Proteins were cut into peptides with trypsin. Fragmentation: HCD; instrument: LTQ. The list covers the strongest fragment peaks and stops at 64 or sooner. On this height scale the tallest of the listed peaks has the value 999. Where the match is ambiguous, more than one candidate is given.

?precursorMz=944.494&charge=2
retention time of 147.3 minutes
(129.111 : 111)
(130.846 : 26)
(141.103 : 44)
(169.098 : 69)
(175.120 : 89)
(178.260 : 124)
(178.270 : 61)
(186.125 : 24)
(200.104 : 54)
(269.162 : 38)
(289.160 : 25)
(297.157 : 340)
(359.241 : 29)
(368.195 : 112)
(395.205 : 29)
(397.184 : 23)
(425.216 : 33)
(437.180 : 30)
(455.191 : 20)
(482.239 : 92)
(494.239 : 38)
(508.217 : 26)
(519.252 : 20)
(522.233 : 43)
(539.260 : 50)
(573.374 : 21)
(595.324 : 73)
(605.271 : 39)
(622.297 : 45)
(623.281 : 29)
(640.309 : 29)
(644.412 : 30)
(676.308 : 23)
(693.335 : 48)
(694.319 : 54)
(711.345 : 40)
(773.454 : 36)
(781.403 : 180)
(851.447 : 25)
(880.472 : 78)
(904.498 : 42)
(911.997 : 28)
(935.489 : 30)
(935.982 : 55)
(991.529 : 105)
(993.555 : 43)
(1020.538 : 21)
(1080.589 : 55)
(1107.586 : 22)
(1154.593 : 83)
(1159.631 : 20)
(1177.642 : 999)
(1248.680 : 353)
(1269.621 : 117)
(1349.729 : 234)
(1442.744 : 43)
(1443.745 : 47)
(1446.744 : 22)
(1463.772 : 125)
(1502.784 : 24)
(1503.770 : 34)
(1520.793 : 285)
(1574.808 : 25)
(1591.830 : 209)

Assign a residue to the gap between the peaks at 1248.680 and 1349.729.
With a residue mass of 101.048, threonine (T) matches the gap of 101.049.

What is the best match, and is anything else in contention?
PAQAGNTAPSLVWLSGYR
Assignment confidence: 0.99

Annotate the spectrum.
175.12 [y1] | 395.21 [y3] | 482.24 [y4] | 595.32 [y5] | 781.40 [y6] | 880.47 [y7] | 993.56 [y8] | 1080.59 [y9] | 1177.64 [y10] | 1248.68 [y11] | 1349.73 [y12] | 1463.77 [y13] | 1520.79 [y14] | 1591.83 [y15] | 169.10 [b2] | 297.16 [b3] | 368.20 [b4] | 425.22 [b5] | 539.26 [b6] | 640.31 [b7] | 711.35 [b8] | 1107.59 [b12] | 1159.63 [y10-H2O] | 1446.74 [y13-NH3] | 1502.78 [y14-H2O] | 1503.77 [y14-NH3] | 1574.81 [y15-NH3] | 851.45 [y16-H2O++] | 522.23 [b6-NH3] | 622.30 [b7-H2O] | 623.28 [b7-NH3] | 693.34 [b8-H2O] | 694.32 [b8-NH3] | 141.10 [a2] | 269.16 [a3] | 935.49 [precursor-H2O++] | 935.98 [precursor-NH3++] | 200.10 [internal AQ]

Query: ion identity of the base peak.
Identity of m/z 1177.642: y10 - the last 10 residues (PSLVWLSGYR), charge 1+.

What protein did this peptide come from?
Palmitoyl-protein thioesterase ABHD10, mitochondrial (RHE_CH00259, Q2KDK4), residues 30 to 47.